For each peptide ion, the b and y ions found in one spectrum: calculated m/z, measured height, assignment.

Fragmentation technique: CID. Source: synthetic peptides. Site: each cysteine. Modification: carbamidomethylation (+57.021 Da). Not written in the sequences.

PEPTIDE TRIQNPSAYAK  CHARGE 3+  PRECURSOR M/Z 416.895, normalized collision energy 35
991.521 (0.2) = y9; 878.437 (0.2) = y8; 868.464 (0.1) = b8; 797.426 (0.1) = b7; 750.378 (7.7) = y7; 636.335 (64.8) = y6; 613.342 (46.2) = b5; 574.315 (2.9) = y10++; 551.786 (11.1) = b10++; 539.282 (17.3) = y5;
516.267 (5.9) = b9++; 499.299 (15.6) = b4; 496.264 (10.6) = y9++; 452.250 (31.7) = y4; 439.722 (3.7) = y8++; 434.735 (4.7) = b8++; 399.217 (40.3) = b7++; 381.213 (9.5) = y3; 375.693 (8.9) = y7++; 371.240 (5.6) = b3;
355.701 (9.2) = b6++; 318.671 (100.0) = y6++; 307.174 (44.7) = b5++; 270.145 (1.5) = y5++; 258.156 (6.5) = b2; 250.153 (11.7) = b4++; 218.150 (1.7) = y2; 191.110 (0.1) = y3++; 186.124 (0.3) = b3++; 147.113 (4.0) = y1

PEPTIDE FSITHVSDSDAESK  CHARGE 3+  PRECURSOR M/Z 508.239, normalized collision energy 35
1289.564 (0.1) = b12; 1175.517 (0.3) = y11; 1160.522 (0.6) = b11; 1089.485 (0.6) = b10; 1074.470 (0.4) = y10; 974.458 (0.3) = b9; 937.411 (3.2) = y9; 887.426 (0.9) = b8; 838.342 (15.9) = y8; 772.399 (1.4) = b7;
751.310 (8.5) = y7; 688.802 (42.7) = b13++; 688.320 (63.0) = y13++; 685.367 (1.7) = b6; 645.286 (73.4) = b12++; 644.804 (100.0) = y12++; 636.284 (20.6) = y6; 588.262 (35.8) = y11++; 586.298 (5.0) = b5; 580.765 (1.6) = b11++;
549.251 (4.8) = y5; 545.246 (5.2) = b10++; 537.739 (8.6) = y10++; 487.733 (1.5) = b9++; 469.209 (3.0) = y9++; 449.239 (1.1) = b4; 444.217 (5.9) = b8++; 434.225 (6.2) = y4; 419.675 (0.9) = y8++; 386.703 (2.9) = b7++;
376.159 (0.5) = y7++; 363.187 (0.6) = y3; 348.192 (0.4) = b3; 343.187 (3.5) = b6++; 318.645 (0.9) = y6++; 293.653 (1.4) = b5++; 275.129 (0.2) = y5++; 235.108 (16.8) = b2; 234.145 (8.5) = y2; 147.113 (0.1) = y1

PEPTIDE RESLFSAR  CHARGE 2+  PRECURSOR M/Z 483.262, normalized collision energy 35
809.415 (70.4) = y7; 791.405 (100.0) = b7; 720.367 (42.2) = b6; 680.373 (68.8) = y6; 633.336 (52.2) = b5; 593.341 (12.4) = y5; 486.267 (4.7) = b4; 480.257 (0.7) = y4; 396.206 (0.7) = b7++; 373.183 (11.8) = b3;
360.687 (1.1) = b6++; 333.188 (7.3) = y3; 317.171 (2.5) = b5++; 297.174 (0.9) = y5++; 286.151 (13.6) = b2; 246.156 (6.7) = y2; 175.119 (50.8) = y1

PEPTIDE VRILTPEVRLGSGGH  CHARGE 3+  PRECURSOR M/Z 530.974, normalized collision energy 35
1335.738 (0.1) = y13; 1222.654 (0.1) = y12; 1109.570 (0.8) = y11; 1064.657 (0.1) = b9; 1008.522 (2.8) = y10; 911.469 (0.8) = y9; 908.556 (1.0) = b8; 809.488 (62.7) = b7; 782.427 (3.9) = y8; 746.423 (0.4) = y14++;
718.423 (100.0) = b14++; 689.912 (15.5) = b13++; 683.358 (2.8) = y7; 680.445 (1.4) = b6; 668.373 (6.9) = y13++; 661.401 (5.0) = b12++; 617.885 (4.6) = b11++; 611.831 (2.3) = y12++; 589.374 (2.3) = b10++; 583.393 (6.8) = b5;
555.289 (4.6) = y11++; 532.832 (0.8) = b9++; 504.765 (13.4) = y10++; 482.345 (4.1) = b4; 456.238 (2.2) = y9++; 454.782 (1.2) = b8++; 414.173 (4.6) = y5; 405.248 (0.8) = b7++; 391.717 (92.2) = y8++; 369.261 (7.7) = b3;
357.152 (2.4) = y4; 342.183 (1.3) = y7++; 340.726 (1.0) = b6++; 292.200 (0.5) = b5++; 270.120 (1.9) = y3; 264.132 (0.1) = y6++; 256.177 (4.0) = b2; 241.676 (0.2) = b4++; 213.098 (1.9) = y2; 185.134 (0.5) = b3++;
179.079 (0.2) = y4++; 156.077 (6.5) = y1

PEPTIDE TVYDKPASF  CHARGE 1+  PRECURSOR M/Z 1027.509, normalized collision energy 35
926.462 (2.2) = y8; 862.430 (100.0) = b8; 827.393 (84.3) = y7; 775.398 (43.5) = b7; 704.361 (14.7) = b6; 664.330 (42.1) = y6; 607.309 (67.8) = b5; 549.303 (70.6) = y5; 479.214 (87.0) = b4; 421.208 (32.3) = y4;
364.187 (11.5) = b3; 324.155 (0.2) = y3